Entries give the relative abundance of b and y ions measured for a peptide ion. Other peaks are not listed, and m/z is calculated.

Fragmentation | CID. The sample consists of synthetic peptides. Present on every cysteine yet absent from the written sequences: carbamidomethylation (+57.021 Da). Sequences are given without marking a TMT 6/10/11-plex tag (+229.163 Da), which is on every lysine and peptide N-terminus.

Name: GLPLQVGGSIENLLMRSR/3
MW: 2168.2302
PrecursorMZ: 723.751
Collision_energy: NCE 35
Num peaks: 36
262.151 3 y2
287.192 14 b1
331.692 1 y5^2
388.234 3 y6^2
400.276 39 b2
418.252 3 y3
445.255 35 y7^2
497.328 5 b3
509.777 5 y8^2
549.293 6 y4
566.319 5 y9^2
609.835 7 y10^2
610.413 30 b4
638.346 12 y11^2
662.377 7 y5
666.856 15 y12^2
716.390 5 y13^2
738.471 35 b5
775.461 4 y6
780.420 6 y14^2
837.540 22 b6
885.488 100 y16^2
889.504 8 y7
894.561 10 b7
942.030 13 y17^2
951.582 5 b8
954.551 12 b16^2
998.067 37 b17^2
1018.546 4 y8
1038.615 8 b9
1151.699 3 b10
1218.662 2 y10
1275.684 1 y11
1280.741 9 b11
1332.705 3 y12
1431.774 1 y13

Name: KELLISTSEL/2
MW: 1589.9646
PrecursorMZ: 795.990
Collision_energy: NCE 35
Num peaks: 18
348.177 1 y3
449.224 1 y4
528.365 79 b5^2
536.256 2 y5
571.881 45 b6^2
587.428 6 b1
622.405 33 b7^2
649.340 3 y6
665.921 42 b8^2
716.471 32 b2
730.442 100 b9^2
762.424 2 y7
829.555 11 b3
942.639 29 b4
1055.723 38 b5
1142.755 10 b6
1243.803 3 b7
1330.835 1 b8

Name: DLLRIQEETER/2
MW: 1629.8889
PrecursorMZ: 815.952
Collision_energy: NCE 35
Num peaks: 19
345.197 5 b1
405.209 10 y3
458.281 2 b2
534.252 11 y4
549.329 1 b7^2
571.365 3 b3
613.851 3 b8^2
643.857 100 y10^2
663.294 2 y5
664.375 3 b9^2
727.466 4 b4
728.896 9 b10^2
791.353 2 y6
904.437 5 y7
968.609 1 b6
1097.652 12 b7
1226.694 10 b8
1286.706 4 y10
1456.785 13 b10

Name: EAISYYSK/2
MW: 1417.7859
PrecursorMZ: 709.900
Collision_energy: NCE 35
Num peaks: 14
359.213 35 b1
376.276 16 y1
430.250 55 b2
463.308 29 y2
543.334 52 b3
626.371 41 y3
630.366 30 b4
789.434 30 y4
793.429 19 b5
876.466 100 y5
956.493 23 b6
989.551 32 y6
1043.525 13 b7
1060.588 45 y7